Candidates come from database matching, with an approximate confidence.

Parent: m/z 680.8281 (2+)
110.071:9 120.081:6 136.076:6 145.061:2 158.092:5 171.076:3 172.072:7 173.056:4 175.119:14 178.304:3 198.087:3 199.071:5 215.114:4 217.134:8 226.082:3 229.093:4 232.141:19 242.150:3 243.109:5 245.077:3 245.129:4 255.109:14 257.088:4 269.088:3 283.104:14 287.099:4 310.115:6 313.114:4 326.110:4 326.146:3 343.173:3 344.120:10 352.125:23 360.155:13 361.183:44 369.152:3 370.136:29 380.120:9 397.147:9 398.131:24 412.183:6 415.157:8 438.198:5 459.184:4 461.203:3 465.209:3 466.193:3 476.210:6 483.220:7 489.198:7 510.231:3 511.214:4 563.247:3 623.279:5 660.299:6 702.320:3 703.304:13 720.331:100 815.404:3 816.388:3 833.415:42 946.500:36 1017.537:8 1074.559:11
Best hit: DGNGAIIPFDEGR (confidence 99%)
Modified residues: none
Formula: C58H89N17O21
Monoisotopic mass: 1359.6419 Da
Share of listed intensity explained: 72%
Bond coverage: 11 of 12
Precursor neutral mass: 1359.642 Da
Stretches of unproven order: D1-G2
Annotated peaks:
- y(6), 720.331
- y(3), 361.183
- y(7), 833.415
- y(8), 946.500
- b(5)-NH3, 398.131
- y(2), 232.141
- y(1), 175.119
- PFD internal, 360.155
- y(6)-NH3, 703.304
- y(10), 1074.559
- b(4), 344.120
- b(5)-H2O, 397.147
- b(5), 415.157
- y(9), 1017.537
- PF-CO internal, 217.134
- GN internal, 172.072
- PFDE internal, 489.198
- y(4), 476.210
- immonium F, 120.081
- y(1)-NH3, 158.092
- y(5), 623.279
- NGA internal, 243.109
- b(2), 173.056
- y(2)-NH3, 215.114
- b(4)-H2O, 326.110
- PF internal, 245.129
- y(4)-NH3, 459.184
- b(3), 287.099
- GNG internal, 229.093
- b(6)-NH3, 511.214
- GAI internal, 242.150
- b(3)-H2O, 269.088
- b(6)-H2O, 510.231
- y(7)-NH3, 816.388
- y(3)-H2O, 343.173
- y(6)-H2O, 702.320
- DE internal, 245.077
- y(7)-H2O, 815.404
- a(2), 145.061

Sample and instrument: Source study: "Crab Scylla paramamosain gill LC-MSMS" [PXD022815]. Species: Scylla paramamosain. The digesting enzyme was trypsin. How were the spectra acquired? On Orbitrap Fusion Lumos, using HCD.